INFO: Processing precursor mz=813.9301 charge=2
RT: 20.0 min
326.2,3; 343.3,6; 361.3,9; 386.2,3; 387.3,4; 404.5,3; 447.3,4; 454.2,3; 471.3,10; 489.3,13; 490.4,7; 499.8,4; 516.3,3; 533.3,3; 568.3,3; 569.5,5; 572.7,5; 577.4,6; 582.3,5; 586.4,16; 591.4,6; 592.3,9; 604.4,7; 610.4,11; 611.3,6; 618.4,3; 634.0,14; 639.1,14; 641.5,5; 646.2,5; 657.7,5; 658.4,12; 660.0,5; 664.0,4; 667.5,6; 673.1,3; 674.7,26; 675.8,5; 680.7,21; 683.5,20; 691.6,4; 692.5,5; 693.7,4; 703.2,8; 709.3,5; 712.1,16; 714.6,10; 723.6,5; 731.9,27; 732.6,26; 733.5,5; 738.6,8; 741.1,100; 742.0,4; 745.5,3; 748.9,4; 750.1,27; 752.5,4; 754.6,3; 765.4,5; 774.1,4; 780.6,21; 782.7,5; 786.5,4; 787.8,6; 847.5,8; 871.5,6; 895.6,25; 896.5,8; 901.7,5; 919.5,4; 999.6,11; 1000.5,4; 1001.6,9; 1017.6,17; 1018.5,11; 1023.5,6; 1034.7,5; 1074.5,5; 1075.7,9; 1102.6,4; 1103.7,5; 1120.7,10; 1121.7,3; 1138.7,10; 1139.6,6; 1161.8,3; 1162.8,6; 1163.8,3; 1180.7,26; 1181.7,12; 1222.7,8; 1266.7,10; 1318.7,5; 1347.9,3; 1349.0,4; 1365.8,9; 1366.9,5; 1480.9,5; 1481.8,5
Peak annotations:
361.3	y3 +VDK
489.3	y4 +K
604.4	y5 +D
732.6	y6 +K
847.5	y7 +D
1017.6	y9 +GI
1180.7	y10 +Y
712.1	y13^2 +GGK
447.3	b5
610.4	b6 +Y
667.5	b7 +G
780.6	b8 +I
895.6	b9 +D
1023.5	b10 +K
1138.7	b11 +D
1266.7	b12 +K
634.0	b12^2
1480.9	b14 +VD
741.1	b14^2
343.3	y3-H2O
471.3	y4-H2O
586.4	y5-H2O
714.6	y6-H2O
999.6	y9-H2O
1162.8	y10-H2O
703.2	y13-H2O^2
592.3	b6-H2O
1120.7	b11-H2O
683.5	y12^2 or b13^2
1365.8	y12 or b13
733.5	y6+i
896.5	b9+i
1018.5	y9+i
1139.6	b11+i
1181.7	y10+i
1481.8	b14+i
Putative peptide: GFGGKYGIDKDKVDK (99%)
Elemental formula: C73H115N19O23
Precursor mass error: +2.7 ppm
Explained intensity: 55%
Observed mass: 1625.846 Da
Residues whose order the peaks leave open: G1-F2, G3-K5, V13-D14

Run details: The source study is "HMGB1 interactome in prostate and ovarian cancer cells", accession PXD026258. The biological source of the sample is Homo sapiens. Sample details: material: cancer cells. The proteins were cleaved with trypsin. Spectra were recorded on LTQ Orbitrap Velos using CID fragmentation. Expect fragment mass errors of up to 0.5 m/z.